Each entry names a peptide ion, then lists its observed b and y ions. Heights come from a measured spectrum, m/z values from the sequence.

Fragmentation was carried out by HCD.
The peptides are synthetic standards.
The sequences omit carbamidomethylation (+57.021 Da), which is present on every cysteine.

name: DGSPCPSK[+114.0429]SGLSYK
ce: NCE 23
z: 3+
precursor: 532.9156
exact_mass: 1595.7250
Ion m/z & intensity & Ion \\
147.113 & 2 & y1+ \\
173.056 & 10 & b2+ \\
260.088 & 16 & b3+ \\
327.676 & 1 & y6++ \\
397.208 & 2 & y3+ \\
448.745 & 3 & y7++ \\
492.261 & 2 & y8++ \\
517.171 & 3 & b5+ \\
540.788 & 17 & y9++ \\
567.314 & 6 & y5+ \\
620.803 & 6 & y10++ \\
654.346 & 12 & y6+ \\
669.330 & 100 & y11++ \\
712.846 & 13 & y12++ \\
741.356 & 4 & y13++ \\
1080.568 & 6 & y9+ \\

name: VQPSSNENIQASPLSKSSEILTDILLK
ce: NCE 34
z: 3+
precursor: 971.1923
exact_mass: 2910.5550
Ion m/z & intensity & Ion \\
147.113 & 25 & y1+ \\
228.134 & 100 & b2+ \\
260.197 & 37 & y2+ \\
325.187 & 3 & b3+ \\
373.281 & 30 & y3+ \\
486.365 & 28 & y4+ \\
601.392 & 10 & y5+ \\
680.408 & 4 & y12++ \\
702.440 & 16 & y6+ \\
723.924 & 6 & y13++ \\
742.337 & 32 & b7+ \\
815.524 & 20 & y7+ \\
828.993 & 15 & y15++ \\
872.509 & 7 & y16++ \\
908.027 & 6 & y17++ \\
928.608 & 12 & y8+ \\
992.485 & 5 & b19++ \\
1085.620 & 6 & y20++ \\
1144.682 & 14 & y10+ \\
1150.141 & 3 & y21++ \\
1207.163 & 3 & y22++ \\
1231.714 & 26 & y11+ \\
1250.679 & 4 & y23++ \\
1294.195 & 8 & y24++ \\
1326.690 & 2 & b25++ \\
1342.721 & 21 & y25++ \\
1359.809 & 8 & y12+ \\
1446.841 & 11 & y13+ \\
1559.925 & 2 & y14+ \\
1656.978 & 16 & y15+ \\
1744.010 & 8 & y16+ \\
1815.047 & 4 & y17+ \\
1943.106 & 4 & y18+ \\

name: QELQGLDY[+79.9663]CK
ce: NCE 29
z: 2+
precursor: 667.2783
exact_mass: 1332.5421
Ion m/z & intensity & Ion \\
147.113 & 14 & y1+ \\
258.108 & 28 & b2+ \\
307.143 & 11 & y2+ \\
371.193 & 21 & b3+ \\
482.186 & 5 & y7++ \\
538.728 & 8 & y8++ \\
550.173 & 19 & y3+ \\
665.200 & 31 & y4+ \\
778.284 & 14 & y5+ \\
835.306 & 100 & y6+ \\
1076.448 & 37 & y8+ \\

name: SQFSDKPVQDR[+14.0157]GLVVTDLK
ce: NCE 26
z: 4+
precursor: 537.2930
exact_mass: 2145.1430
Ion m/z & intensity & Ion \\
147.113 & 3 & y1+ \\
216.098 & 26 & b2+ \\
260.197 & 17 & y2+ \\
363.166 & 2 & b3+ \\
476.271 & 1 & y4+ \\
485.284 & 2 & y13+++ \\
527.982 & 2 & y14+++ \\
566.325 & 2 & y15+++ \\
575.340 & 1 & y5+ \\
595.335 & 17 & y16+++ \\
629.362 & 3 & y11++ \\
644.358 & 100 & y17+++ \\
687.044 & 1 & y18+++ \\
727.422 & 13 & y13++ \\
736.878 & 1 & b13++ \\
786.412 & 2 & b14++ \\
835.947 & 2 & b15++ \\
848.983 & 2 & y15++ \\

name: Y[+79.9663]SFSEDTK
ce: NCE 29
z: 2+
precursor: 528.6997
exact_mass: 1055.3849
Ion m/z & intensity & Ion \\
147.113 & 11 & y1+ \\
248.160 & 31 & y2+ \\
331.069 & 25 & b2+ \\
363.187 & 22 & y3+ \\
363.669 & 2 & y6++ \\
478.137 & 2 & b3+ \\
492.230 & 25 & y4+ \\
565.169 & 2 & b4+ \\
579.262 & 99 & y5+ \\
726.330 & 100 & y6+ \\
813.362 & 49 & y7+ \\

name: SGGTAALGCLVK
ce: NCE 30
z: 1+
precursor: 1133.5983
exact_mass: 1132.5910
Ion m/z & intensity & Ion \\
246.181 & 17 & y2+ \\
359.265 & 16 & y3+ \\
445.204 & 36 & b6+ \\
519.296 & 23 & y4+ \\
558.288 & 32 & b7+ \\
576.317 & 100 & y5+ \\
689.401 & 33 & y6+ \\
760.439 & 38 & y7+ \\
775.340 & 33 & b9+ \\
831.476 & 12 & y8+ \\
888.424 & 19 & b10+ \\
987.493 & 13 & b11+ \\
989.545 & 19 & y10+ \\

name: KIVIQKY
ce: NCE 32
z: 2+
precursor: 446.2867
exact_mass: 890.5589
Ion m/z & intensity & Ion \\
182.081 & 73 & y1+ \\
242.186 & 12 & b2+ \\
310.176 & 100 & y2+ \\
341.255 & 15 & b3+ \\
438.235 & 35 & y3+ \\
454.339 & 15 & b4+ \\
551.319 & 19 & y4+ \\
582.397 & 12 & b5+ \\
650.387 & 42 & y5+ \\
763.471 & 12 & y6+ \\

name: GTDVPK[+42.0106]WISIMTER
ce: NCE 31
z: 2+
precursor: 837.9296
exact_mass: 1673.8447
Ion m/z & intensity & Ion \\
159.076 & 2 & b2+ \\
175.119 & 5 & y1+ \\
274.103 & 31 & b3+ \\
304.162 & 1 & y2+ \\
373.172 & 5 & b4+ \\
405.209 & 4 & y3+ \\
536.250 & 8 & y4+ \\
603.321 & 3 & y9++ \\
640.330 & 1 & b6+ \\
649.334 & 5 & y5+ \\
651.847 & 60 & y10++ \\
701.382 & 3 & y11++ \\
736.366 & 27 & y6+ \\
826.409 & 1 & b7+ \\
849.450 & 27 & y7+ \\
1035.529 & 45 & y8+ \\
1205.635 & 12 & y9+ \\
1302.688 & 100 & y10+ \\
1401.756 & 1 & y11+ \\

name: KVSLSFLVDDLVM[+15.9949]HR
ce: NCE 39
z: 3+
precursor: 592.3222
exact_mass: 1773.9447
Ion m/z & intensity & Ion \\
156.593 & 2 & y2++ \\
175.119 & 73 & y1+ \\
228.171 & 12 & b2+ \\
230.110 & 3 & y3++ \\
279.644 & 10 & y4++ \\
312.178 & 57 & y2+ \\
315.203 & 12 & b3+ \\
336.187 & 12 & y5++ \\
388.239 & 3 & b7++ \\
393.700 & 10 & y6++ \\
428.287 & 12 & b4+ \\
451.213 & 12 & y7++ \\
459.213 & 67 & y3+ \\
495.287 & 17 & b9++ \\
500.748 & 8 & y8++ \\
515.319 & 25 & b5+ \\
557.290 & 5 & y9++ \\
558.282 & 70 & y4+ \\
609.342 & 3 & b11++ \\
662.387 & 100 & b6+ \\
671.366 & 42 & y5+ \\
674.340 & 2 & y11++ \\
775.471 & 53 & b7+ \\
786.393 & 37 & y6+ \\
874.540 & 5 & b8+ \\
901.420 & 77 & y7+ \\
989.567 & 3 & b9+ \\
1000.488 & 38 & y8+ \\
1104.594 & 15 & b10+ \\
1113.572 & 12 & y9+ \\
1217.678 & 3 & b11+ \\
1260.641 & 3 & y10+ \\
1347.673 & 3 & y11+ \\

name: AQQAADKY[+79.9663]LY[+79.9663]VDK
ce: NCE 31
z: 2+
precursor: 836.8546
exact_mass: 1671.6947
Ion m/z & intensity & Ion \\
147.113 & 51 & y1+ \\
200.103 & 78 & b2+ \\
262.140 & 100 & y2+ \\
328.162 & 39 & b3+ \\
361.208 & 19 & y3+ \\
399.199 & 14 & b4+ \\
470.236 & 16 & b5+ \\
717.322 & 19 & y5+ \\
956.387 & 18 & b8+ \\
1088.447 & 18 & y7+ \\
1274.511 & 25 & y9+ \\
1312.501 & 18 & b10+ \\
1345.548 & 36 & y10+ \\
1411.569 & 19 & b11+ \\

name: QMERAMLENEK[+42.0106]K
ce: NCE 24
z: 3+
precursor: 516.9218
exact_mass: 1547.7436
Ion m/z & intensity & Ion \\
147.113 & 31 & y1+ \\
280.656 & 3 & y4++ \\
317.218 & 38 & y2+ \\
345.177 & 10 & y5++ \\
374.167 & 8 & b6++ \\
401.719 & 20 & y6++ \\
430.710 & 5 & b7++ \\
446.261 & 20 & y3+ \\
560.304 & 90 & y4+ \\
580.808 & 13 & y9++ \\
616.287 & 17 & b5+ \\
616.774 & 4 & b10++ \\
645.330 & 79 & y10++ \\
689.346 & 100 & y5+ \\
701.826 & 7 & b11++ \\
710.850 & 59 & y11++ \\
747.328 & 10 & b6+ \\
802.430 & 69 & y6+ \\
860.412 & 3 & b7+ \\
933.471 & 3 & y7+ \\

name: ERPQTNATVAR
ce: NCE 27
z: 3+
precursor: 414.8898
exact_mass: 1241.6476
Ion m/z & intensity & Ion \\
173.116 & 5 & y3++ \\
175.119 & 17 & y1+ \\
223.640 & 6 & y4++ \\
246.156 & 41 & y2+ \\
256.135 & 2 & b4++ \\
259.158 & 1 & y5++ \\
286.151 & 14 & b2+ \\
306.659 & 2 & b5++ \\
345.224 & 100 & y3+ \\
363.680 & 5 & b6++ \\
399.199 & 10 & b7++ \\
446.272 & 85 & y4+ \\
449.723 & 3 & b8++ \\
479.259 & 3 & y9++ \\
511.262 & 27 & b4+ \\
517.309 & 55 & y5+ \\
557.310 & 2 & y10++ \\
612.310 & 16 & b5+ \\
631.352 & 24 & y6+ \\
726.353 & 21 & b6+ \\
732.400 & 5 & y7+ \\
797.390 & 8 & b7+ \\
898.438 & 2 & b8+ \\

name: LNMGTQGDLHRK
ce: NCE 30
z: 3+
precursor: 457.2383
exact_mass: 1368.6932
Ion m/z & intensity & Ion \\
147.113 & 6 & y1+ \\
228.134 & 57 & b2+ \\
277.182 & 12 & y4++ \\
303.214 & 15 & y2+ \\
363.206 & 7 & y6++ \\
427.236 & 14 & y7++ \\
440.273 & 20 & y3+ \\
477.759 & 28 & y8++ \\
506.270 & 80 & y9++ \\
553.357 & 27 & y4+ \\
571.790 & 100 & y10++ \\
628.812 & 70 & y11++ \\
668.384 & 7 & y5+ \\
725.405 & 49 & y6+ \\
853.464 & 19 & y7+ \\
954.512 & 6 & y8+ \\
1011.533 & 25 & y9+ \\

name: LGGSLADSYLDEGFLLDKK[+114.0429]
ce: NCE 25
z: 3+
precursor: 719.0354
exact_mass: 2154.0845
Ion m/z & intensity & Ion \\
171.113 & 23 & b2+ \\
228.134 & 22 & b3+ \\
261.156 & 15 & y1+ \\
315.166 & 20 & b4+ \\
365.727 & 11 & y5++ \\
389.251 & 26 & y2+ \\
428.250 & 11 & b5+ \\
439.261 & 18 & y6++ \\
467.771 & 8 & y7++ \\
504.278 & 56 & y3+ \\
614.314 & 13 & b7+ \\
617.362 & 100 & y4+ \\
701.346 & 11 & b8+ \\
727.880 & 6 & y11++ \\
730.446 & 71 & y5+ \\
771.396 & 14 & y12++ \\
828.909 & 27 & y13++ \\
864.410 & 64 & b9+ \\
877.514 & 22 & y6+ \\
920.970 & 23 & y15++ \\
934.536 & 32 & y7+ \\
964.486 & 21 & y16++ \\
977.494 & 15 & b10+ \\
992.997 & 35 & y17++ \\
1021.507 & 58 & y18++ \\
1063.578 & 8 & y8+ \\
1092.521 & 17 & b11+ \\
1178.605 & 22 & y9+ \\
1278.585 & 28 & b13+ \\
1425.653 & 12 & b14+ \\